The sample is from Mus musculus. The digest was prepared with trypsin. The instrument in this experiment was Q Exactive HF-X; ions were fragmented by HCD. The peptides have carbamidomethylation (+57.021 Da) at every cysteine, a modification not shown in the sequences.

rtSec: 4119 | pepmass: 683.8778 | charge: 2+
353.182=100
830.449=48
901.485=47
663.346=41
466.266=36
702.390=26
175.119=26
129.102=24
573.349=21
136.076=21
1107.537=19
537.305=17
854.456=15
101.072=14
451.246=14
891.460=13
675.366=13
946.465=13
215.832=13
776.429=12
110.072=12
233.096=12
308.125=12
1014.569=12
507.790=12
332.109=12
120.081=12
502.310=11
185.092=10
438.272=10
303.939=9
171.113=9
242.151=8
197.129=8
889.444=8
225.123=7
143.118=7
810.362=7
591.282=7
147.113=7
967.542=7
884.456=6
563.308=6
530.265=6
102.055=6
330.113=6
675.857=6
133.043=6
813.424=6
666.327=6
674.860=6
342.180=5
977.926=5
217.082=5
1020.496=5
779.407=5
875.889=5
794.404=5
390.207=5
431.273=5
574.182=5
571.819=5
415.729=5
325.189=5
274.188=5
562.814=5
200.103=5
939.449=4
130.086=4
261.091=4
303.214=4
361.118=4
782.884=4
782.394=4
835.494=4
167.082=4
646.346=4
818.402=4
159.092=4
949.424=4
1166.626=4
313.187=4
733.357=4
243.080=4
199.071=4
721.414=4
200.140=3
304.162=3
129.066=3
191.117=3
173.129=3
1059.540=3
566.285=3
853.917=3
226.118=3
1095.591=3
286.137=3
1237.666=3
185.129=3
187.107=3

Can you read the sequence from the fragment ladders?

With a charge of 2+, the precursor at m/z 683.8778 amounts to 1365.741 Da as a neutral molecule.

y series, reading in from the C-terminus, initial value water plus a proton (19.018):
y1 175.119: +156.101 = R
y2 303.214: +128.095 = K
y3 431.273: +128.059 = Q
y4 502.310: +71.037 = A
y5 573.349: +71.039 = A
y6 702.390: +129.041 = E
y7 830.449: +128.059 = Q
y8 901.485: +71.036 = A
y9 1014.569: +113.084 = L/I
What is left from the last y ion to MH+: 352.18 = a stretch that the mass alone does not identify

In the b series, reading runs from the N-terminus and begins at a proton (1.007):
b(n) 225.123: +224.116 = a stretch that the mass alone does not identify
b(n) 353.182: +128.059 = Q
b(n) 466.266: +113.084 = L/I
b(n) 537.305: +71.039 = A
b(n) 794.404: +257.099 = a gap (could be A + W, or C(+57.02) + P, or E + Q, in either order)

Together the steps give [224.116]QLAQEAAQKR, with each open stretch written as its mass. Leu and Ile weigh the same, so both are written L.

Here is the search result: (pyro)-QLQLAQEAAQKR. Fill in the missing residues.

224.116: (pyro)-QL, 224.116 by calculation
Its calculated mass is 1365.736 Da, and the precursor gives 1365.741.

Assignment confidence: almost certain
Explained peaks:
101.072: imm Q
102.055: imm E
175.119: y1+
185.129: internal LA
197.129: a2+
200.103: internal AQ
225.123: b2+
242.151: internal LQ
303.214: y2+
313.187: internal QLA
325.189: a3+
353.182: b3+
415.729: y7++
431.273: y3+
438.272: a4+
451.246: y8++
466.266: b4+
502.310: y4+
507.790: y9++
537.305: b5+
562.814: y10-H2O++
563.308: y10-NH3++
571.819: y10++
573.349: y5+
675.366: precursor-NH3++
702.390: y6+
794.404: b7+
813.424: y7-NH3+
830.449: y7+
884.456: y8-NH3+
901.485: y8+
1014.569: y9+
Another precursor seems to contribute: EMSEDLPYEVR (2+, m/z 684.31): b2+ 261.091, y2+ 274.188, y5+ 663.346, y6+ 776.429, y7+ 891.460, y8+ 1020.496, y9+ 1107.537